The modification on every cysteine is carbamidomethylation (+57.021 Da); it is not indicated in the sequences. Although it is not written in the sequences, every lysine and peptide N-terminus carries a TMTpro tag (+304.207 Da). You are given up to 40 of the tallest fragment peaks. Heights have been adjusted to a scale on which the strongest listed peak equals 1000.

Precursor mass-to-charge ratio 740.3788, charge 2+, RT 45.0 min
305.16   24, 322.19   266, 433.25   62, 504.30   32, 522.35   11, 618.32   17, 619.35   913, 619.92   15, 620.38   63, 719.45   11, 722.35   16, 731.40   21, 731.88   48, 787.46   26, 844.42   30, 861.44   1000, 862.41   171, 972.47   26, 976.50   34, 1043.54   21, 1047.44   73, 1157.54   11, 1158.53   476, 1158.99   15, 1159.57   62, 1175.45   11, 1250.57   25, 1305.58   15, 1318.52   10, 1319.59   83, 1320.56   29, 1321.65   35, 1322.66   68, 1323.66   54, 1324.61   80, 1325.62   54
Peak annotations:
322.19 y2 +FR
861.44 y8
976.50 y9 +D
1047.44 y10 +A
433.25 b1 +Q
504.30 b2 +A
619.35 b3 +D
787.46 b5 +PA
972.47 b7 +GQ
1043.54 b8 +A
1158.53 b9 +D
1305.58 b10 +F
305.16 y2-NH3
618.32 y5-H2O
731.40 precursor-H2O++
862.41 y8 isotope
Peptide: QADPAGQADFR
Probability correct: 0.99
Molecular formula: C57[13C]7H99N17[15N]2O21; Calculated mass: 1478.7438 Da; Mass error: -0.5 ppm; Bond coverage: 8 of 10; Taxon: Streptomyces formicae; Precursor neutral mass: 1478.743 Da

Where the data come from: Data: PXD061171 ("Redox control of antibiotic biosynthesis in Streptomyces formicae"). The sample comes from Streptomyces formicae. Conditions of this sample: material: whole-cell biomass; medium: SFM agar; time: 5 days growth. The protease here was trypsin. Precursors were fragmented using CID; instrument: Orbitrap Eclipse. MS2 resolution: low (0.5 m/z tolerance).